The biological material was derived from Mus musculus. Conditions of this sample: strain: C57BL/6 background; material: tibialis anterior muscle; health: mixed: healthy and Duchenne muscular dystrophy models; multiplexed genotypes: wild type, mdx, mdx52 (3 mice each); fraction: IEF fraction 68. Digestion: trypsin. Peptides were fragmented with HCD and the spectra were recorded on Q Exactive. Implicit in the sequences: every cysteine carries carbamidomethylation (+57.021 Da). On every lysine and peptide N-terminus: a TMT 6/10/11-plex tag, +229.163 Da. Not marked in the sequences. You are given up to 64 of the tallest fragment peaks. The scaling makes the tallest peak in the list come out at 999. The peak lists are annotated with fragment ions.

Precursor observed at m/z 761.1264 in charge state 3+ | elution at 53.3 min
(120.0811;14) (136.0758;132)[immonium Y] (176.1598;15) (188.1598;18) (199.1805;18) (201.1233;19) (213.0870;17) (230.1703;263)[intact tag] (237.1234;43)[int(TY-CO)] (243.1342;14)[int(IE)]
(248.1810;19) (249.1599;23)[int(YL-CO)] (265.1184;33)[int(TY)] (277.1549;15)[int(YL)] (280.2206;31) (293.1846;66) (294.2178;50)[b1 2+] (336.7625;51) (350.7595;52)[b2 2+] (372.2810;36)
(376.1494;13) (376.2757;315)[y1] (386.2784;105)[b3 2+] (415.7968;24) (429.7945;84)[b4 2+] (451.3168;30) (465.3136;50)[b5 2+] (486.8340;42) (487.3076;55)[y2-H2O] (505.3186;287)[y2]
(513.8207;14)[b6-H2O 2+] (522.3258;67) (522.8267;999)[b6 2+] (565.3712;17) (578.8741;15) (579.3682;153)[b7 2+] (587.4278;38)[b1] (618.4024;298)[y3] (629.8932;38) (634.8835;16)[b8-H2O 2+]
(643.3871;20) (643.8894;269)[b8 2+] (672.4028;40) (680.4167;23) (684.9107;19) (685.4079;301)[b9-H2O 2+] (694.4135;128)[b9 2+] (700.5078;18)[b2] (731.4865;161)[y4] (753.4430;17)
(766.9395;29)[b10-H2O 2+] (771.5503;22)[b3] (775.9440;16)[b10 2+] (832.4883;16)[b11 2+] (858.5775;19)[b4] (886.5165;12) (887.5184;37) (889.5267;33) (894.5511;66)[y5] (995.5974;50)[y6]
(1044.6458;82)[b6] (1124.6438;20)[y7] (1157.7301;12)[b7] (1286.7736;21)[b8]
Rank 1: KLASADIETYLLEK
Probability: 99%
PTMs: only the fixed ones
Elemental formula: C96[13C]12H180N19[15N]3O30
Monoisotopic mass: 2280.3549 Da
Error: +1.1 ppm
Matched intensity: 85%
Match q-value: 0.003
Cleavage: one end was not made by the enzyme
Order not shown by the fragments: none